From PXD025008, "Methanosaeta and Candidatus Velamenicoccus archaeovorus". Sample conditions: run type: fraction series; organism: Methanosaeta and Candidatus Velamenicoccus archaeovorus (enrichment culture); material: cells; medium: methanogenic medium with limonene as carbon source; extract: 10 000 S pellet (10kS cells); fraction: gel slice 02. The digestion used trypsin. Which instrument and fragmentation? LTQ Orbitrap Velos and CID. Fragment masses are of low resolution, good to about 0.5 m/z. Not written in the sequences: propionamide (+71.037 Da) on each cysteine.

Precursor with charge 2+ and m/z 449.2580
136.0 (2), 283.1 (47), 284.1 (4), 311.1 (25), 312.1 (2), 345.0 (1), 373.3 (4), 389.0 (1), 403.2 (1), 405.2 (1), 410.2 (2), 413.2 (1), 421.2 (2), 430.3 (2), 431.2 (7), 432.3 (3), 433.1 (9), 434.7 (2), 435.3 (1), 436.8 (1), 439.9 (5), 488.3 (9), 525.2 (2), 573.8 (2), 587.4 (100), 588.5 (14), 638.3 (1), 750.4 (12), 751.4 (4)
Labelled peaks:
ion	m/z
y3	373.3
y4	488.3
y5	587.4
y6	750.4
b2	311.1
b3	410.2
b4	525.2
b5	638.3
b6	751.4
a2	283.1
immonium Y	136.0
y5 isotope	588.5
Proposed peptides: {"FYVDLIK": "99%"}
Calculated mass: 896.5008 Da
Precursor error: +0.8 ppm
Explained intensity: 83%
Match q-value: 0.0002
Stretches of unproven order: none